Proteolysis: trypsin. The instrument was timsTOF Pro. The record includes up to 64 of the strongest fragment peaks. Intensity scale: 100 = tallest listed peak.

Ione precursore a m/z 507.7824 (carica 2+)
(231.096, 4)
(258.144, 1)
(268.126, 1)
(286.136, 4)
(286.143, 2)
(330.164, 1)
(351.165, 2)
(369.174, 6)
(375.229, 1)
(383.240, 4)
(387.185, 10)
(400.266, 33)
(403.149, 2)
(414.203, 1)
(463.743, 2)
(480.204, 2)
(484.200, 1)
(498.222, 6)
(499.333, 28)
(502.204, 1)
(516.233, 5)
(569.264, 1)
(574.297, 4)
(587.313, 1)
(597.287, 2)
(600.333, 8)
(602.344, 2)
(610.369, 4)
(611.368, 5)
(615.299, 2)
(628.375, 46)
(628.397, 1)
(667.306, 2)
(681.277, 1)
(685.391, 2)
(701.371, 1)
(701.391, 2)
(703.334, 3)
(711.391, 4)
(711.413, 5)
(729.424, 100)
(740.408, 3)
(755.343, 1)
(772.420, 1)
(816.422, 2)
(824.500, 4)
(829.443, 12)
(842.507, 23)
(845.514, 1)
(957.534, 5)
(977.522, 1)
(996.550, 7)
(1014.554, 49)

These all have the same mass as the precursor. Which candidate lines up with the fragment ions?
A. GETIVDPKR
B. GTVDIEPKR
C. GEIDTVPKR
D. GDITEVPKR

D, sequence GDITEVPKR. Number of matched b and y ions: 3 for A, 4 for B, 5 for C and 10 for D.

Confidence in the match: confident, 99%
Peaks accounted for: 231.096 -> internal TE; 258.144 -> a3; 268.126 -> b3-H2O; 286.143 -> b3; 330.164 -> internal DIT; 369.174 -> b4-H2O; 383.240 -> y3-NH3; 387.185 -> b4; 400.266 -> y3; 498.222 -> b5-H2O; 499.333 -> y4; 516.233 -> b5; 597.287 -> b6-H2O; 610.369 -> y5-H2O; 615.299 -> b6; 628.375 -> y5; 711.413 -> y6-H2O; 729.424 -> y6; 824.500 -> y7-H2O; 842.507 -> y7; 957.534 -> y8; 1014.554 -> precursor